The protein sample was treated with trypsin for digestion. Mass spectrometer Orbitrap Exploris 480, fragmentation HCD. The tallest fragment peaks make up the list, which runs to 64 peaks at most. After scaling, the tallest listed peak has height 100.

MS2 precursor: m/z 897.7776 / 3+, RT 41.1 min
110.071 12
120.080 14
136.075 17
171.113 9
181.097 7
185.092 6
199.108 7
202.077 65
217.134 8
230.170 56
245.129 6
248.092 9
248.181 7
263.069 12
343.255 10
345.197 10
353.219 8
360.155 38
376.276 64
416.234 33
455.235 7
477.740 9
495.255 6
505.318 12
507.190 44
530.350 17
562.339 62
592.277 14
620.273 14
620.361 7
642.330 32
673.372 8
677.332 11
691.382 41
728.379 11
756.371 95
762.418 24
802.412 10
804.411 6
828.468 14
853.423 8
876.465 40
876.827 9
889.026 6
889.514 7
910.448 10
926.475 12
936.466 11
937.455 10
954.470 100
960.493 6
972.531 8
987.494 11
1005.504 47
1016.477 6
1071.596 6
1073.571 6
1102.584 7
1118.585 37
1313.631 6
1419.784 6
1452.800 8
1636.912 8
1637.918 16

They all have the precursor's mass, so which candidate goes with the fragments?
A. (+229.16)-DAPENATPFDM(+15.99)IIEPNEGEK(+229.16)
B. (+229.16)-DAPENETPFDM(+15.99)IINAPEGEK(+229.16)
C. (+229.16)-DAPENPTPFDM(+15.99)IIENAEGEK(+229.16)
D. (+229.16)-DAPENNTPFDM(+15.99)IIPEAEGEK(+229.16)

Answer: C ((+229.16)-DAPENPTPFDM(+15.99)IIENAEGEK(+229.16)). Matched b and y ions: 8 for A, 9 for B, 15 for C and 9 for D.

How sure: 99%
Matched peaks:
ion	m/z
b7	954.47
b5	756.37
y1	376.28
y3	562.34
cleaved tag	230.17
y7	1005.50
PFDM(+15.99) internal	507.19
y4	691.38
y6	876.47
PFD internal	360.16
y8	1118.59
b2	416.23
b4	642.33
y5	762.42
PFDM(+15.99)I internal	620.27
imm(F)	120.08
y2	505.32
a7	926.48
DM(+15.99) internal	263.07
a5	728.38
b7-H2O	936.47
y7-H2O	987.49
b1	345.20
PT-CO internal	171.11
b6	853.42
PF-CO internal	217.13
y4-H2O	673.37
PT-H2O internal	181.10
PT internal	199.11
PF internal	245.13
b10	1313.63